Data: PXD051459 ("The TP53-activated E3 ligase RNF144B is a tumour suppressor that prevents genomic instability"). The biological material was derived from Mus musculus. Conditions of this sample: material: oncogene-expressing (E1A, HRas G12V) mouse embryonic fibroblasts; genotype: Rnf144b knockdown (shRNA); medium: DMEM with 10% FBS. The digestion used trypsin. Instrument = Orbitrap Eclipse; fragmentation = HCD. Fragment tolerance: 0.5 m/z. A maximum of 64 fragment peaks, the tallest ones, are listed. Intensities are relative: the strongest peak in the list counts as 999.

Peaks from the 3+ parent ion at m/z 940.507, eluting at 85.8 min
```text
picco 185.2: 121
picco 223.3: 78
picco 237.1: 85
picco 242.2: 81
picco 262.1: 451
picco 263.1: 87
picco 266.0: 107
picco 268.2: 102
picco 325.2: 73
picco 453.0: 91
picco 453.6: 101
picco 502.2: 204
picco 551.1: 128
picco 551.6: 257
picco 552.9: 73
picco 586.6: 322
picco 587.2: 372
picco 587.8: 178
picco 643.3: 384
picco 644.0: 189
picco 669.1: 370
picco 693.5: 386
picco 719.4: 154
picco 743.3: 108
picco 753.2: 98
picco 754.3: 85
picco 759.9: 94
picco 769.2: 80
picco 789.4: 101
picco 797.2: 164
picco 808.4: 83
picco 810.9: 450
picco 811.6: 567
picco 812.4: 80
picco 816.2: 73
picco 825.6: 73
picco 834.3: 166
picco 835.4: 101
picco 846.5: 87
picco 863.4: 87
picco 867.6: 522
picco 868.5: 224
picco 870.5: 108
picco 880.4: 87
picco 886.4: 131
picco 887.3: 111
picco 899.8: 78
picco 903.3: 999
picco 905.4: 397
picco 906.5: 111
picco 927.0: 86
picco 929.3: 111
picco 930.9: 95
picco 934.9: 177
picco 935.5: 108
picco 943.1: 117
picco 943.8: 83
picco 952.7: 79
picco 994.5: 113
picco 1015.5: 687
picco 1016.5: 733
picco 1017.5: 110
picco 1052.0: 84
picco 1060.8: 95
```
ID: RYQAEADAPVALVVHIAPESVLIDSR (very strong, 99%)
Monoisotopic mass: 2818.4977 Da; Matched intensity: 50%; Bonds covered: 11 of 25; Organism: Mus musculus; Observed mass: 2818.499 Da; Order not fixed by the main ion series: R1-A6, P9-A11, P18-E19, S20-D24, S25-R26
Peak assignments: y2 = 262.1, b4-NH3 or b9²⁺ = 502.2, b11²⁺ = 587.2, b12²⁺ = 643.3, y12²⁺ = 669.1, b6 = 719.4, y7 = 789.4, b15²⁺ = 810.9, b7 = 834.3, b7 M+1 = 835.4, b16²⁺ = 867.6, b17²⁺ = 903.3, b8 = 905.4, b8 M+1 = 906.5, y9 = 1015.5, b19²⁺ = 1016.5